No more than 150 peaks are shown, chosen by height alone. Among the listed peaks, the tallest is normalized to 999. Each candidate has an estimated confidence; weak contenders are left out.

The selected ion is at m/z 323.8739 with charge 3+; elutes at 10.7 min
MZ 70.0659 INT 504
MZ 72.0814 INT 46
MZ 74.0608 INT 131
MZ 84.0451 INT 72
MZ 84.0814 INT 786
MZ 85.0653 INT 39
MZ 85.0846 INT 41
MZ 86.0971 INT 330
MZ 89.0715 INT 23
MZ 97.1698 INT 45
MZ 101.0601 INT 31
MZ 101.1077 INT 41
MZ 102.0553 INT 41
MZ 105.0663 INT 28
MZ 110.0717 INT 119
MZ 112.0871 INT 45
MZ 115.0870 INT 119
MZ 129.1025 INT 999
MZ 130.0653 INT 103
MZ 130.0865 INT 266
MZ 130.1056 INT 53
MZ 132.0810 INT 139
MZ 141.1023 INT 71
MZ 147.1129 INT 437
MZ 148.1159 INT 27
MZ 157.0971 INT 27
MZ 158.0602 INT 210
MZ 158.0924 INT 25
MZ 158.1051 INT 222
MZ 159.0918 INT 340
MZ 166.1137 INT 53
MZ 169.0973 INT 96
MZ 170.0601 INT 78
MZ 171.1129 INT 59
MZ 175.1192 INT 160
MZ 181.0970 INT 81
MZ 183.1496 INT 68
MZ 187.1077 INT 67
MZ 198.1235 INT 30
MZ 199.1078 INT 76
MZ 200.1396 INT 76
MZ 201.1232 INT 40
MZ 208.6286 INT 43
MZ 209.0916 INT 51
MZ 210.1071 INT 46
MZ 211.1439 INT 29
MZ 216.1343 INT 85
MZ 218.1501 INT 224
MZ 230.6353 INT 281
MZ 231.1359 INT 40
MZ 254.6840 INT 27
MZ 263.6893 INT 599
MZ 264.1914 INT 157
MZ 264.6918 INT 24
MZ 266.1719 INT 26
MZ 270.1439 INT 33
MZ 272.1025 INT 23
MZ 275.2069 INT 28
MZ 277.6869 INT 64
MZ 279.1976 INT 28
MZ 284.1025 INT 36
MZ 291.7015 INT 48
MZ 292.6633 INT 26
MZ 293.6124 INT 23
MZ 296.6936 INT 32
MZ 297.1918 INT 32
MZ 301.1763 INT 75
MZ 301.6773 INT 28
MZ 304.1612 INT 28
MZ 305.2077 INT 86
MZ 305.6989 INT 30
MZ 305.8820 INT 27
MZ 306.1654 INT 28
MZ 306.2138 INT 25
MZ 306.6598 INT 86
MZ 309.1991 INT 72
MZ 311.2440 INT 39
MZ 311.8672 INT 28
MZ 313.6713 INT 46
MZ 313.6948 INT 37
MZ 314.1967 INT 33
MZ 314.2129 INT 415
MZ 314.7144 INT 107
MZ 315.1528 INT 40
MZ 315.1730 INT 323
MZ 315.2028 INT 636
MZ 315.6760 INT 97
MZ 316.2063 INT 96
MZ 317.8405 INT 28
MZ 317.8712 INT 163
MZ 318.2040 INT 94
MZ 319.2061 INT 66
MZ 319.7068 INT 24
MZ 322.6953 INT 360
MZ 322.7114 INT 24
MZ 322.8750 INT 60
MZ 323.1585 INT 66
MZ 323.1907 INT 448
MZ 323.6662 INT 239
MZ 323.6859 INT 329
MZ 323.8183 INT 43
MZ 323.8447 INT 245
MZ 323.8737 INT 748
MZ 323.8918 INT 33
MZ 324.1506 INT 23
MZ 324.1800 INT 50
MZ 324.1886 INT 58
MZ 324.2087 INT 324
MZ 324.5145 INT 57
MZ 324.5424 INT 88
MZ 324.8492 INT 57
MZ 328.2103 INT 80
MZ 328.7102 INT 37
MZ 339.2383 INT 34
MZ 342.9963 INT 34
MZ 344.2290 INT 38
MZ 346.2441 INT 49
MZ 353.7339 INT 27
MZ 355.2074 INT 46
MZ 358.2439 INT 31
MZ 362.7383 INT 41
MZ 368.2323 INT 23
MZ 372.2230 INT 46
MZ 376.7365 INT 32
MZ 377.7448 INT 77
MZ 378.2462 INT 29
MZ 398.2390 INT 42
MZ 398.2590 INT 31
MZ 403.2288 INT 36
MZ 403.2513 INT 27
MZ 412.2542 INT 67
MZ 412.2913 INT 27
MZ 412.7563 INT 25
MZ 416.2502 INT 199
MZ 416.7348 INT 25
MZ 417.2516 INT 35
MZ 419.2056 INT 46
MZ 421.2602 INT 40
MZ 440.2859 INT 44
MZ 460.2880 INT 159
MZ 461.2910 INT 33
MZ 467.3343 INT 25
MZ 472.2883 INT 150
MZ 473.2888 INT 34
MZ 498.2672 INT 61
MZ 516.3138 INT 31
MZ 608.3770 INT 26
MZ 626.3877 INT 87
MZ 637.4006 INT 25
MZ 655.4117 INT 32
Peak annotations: 147.1129 [y1 +K], 74.0608 [y1^2], 218.1501 [y2 +A], 315.2028 [y3 +P], 158.1051 [y3^2], 416.2502 [y4 +T], 208.6286 [y4^2], 626.3877 [y6 +PI], 313.6948 [y6^2], 377.7448 [y7^2 +K], 216.1343 [b2 +SK], 344.2290 [b3 +K], 277.6869 [b5^2 +PI], 655.4117 [b6 +T], 328.2103 [b6^2], 376.7365 [b7^2 +P], 412.2542 [b8^2 +A], 129.1025 [y1-18], 130.0865 [y1-17], 200.1396 [y2-18], 201.1232 [y2-17], 297.1918 [y3-18], 398.2390 [y4-18], 608.3770 [y6-18], 198.1235 [b2-18], 199.1078 [b2-17], 637.4006 [b6-18], 403.2513 [b8-18^2], 317.8712 [parent-18^3], 323.8737 [parent^3], 270.1439 [int TPA], 339.2383 [int KPI], 440.2859 [int KPIT], 467.3343 [int KKPI], 70.0659 [immonium P], 84.0814 [immonium K-17], 86.0971 [immonium L/I], 101.1077 [immonium K], 85.0846 [immonium K-17 M+1], 130.1056 [y1-18 M+1], 148.1159 [y1 M+1], 316.2063 [y3 M+1], 318.2040 [parent-18^3 M+1], 328.7102 [b6^2 M+1], 378.2462 [y7^2 M+1], 412.7563 [b8^2 M+1], 417.2516 [y4 M+1]
Leading candidate: SKKPITPAK
P(correct): 99%
Modified residues: none | Mass error: -2.1 ppm | Share of listed intensity explained: 45% | Bonds covered: 6 of 8 | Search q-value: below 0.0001 | Precursor neutral mass: 968.600 Da | Order not fixed by the main ion series: S1-K2, P4-I5

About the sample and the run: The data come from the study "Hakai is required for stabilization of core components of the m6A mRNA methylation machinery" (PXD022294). Species: Drosophila melanogaster. Proteolytic enzyme: trypsin. Instrument: Q Exactive Plus; fragmentation: HCD.